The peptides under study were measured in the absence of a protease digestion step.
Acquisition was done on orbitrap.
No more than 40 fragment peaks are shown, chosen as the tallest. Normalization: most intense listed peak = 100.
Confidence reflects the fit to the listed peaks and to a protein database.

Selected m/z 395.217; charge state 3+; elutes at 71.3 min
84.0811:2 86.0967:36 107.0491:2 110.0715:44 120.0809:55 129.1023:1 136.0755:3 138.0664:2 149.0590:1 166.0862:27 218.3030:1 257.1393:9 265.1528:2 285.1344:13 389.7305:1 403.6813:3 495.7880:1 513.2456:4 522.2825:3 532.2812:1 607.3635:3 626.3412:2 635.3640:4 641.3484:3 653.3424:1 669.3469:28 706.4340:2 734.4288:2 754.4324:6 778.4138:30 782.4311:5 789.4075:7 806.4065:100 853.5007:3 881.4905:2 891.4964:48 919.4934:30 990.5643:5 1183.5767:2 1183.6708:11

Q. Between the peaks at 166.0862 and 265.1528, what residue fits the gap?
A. The gap comes to 99.0666. The residue that fits is valine (V), residue mass 99.0684.

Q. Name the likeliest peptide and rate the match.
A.
  HFLDRHLVF | 0.99

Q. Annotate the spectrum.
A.
* 86.0967 = L/I immonium
* 110.0715 = H immonium
* 120.0809 = F immonium
* 166.0862 = y(1)
* 257.1393 = a(2)
* 265.1528 = y(2)
* 285.1344 = b(2)
* 513.2456 = b(4)
* 641.3484 = a(5)
* 669.3469 = b(5)
* 778.4138 = a(6)
* 806.4065 = b(6)
* 891.4964 = a(7)
* 919.4934 = b(7)

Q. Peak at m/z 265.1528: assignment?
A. What appears at m/z 265.1528 is y(2), namely the last 2 residues (VF), charge 1+.